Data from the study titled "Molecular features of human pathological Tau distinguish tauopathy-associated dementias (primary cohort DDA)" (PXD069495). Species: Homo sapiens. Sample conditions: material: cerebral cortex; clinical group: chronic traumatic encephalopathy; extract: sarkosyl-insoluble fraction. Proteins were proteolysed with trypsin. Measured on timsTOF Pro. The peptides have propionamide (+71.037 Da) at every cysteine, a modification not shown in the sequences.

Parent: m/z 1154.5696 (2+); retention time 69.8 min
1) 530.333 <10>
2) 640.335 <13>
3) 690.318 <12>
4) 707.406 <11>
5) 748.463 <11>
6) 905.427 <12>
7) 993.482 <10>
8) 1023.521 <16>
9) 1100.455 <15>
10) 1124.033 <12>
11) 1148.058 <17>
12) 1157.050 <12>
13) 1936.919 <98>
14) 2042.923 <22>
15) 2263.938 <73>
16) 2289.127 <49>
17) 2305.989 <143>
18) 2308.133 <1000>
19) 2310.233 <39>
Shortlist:
1. (pyro)-QTIGNSCGTIGLIHAVANNQDK: low
Neutral mass: 2307.125 Da
Assigned peaks: 640.34 [y12++], 2308.13 [precursor]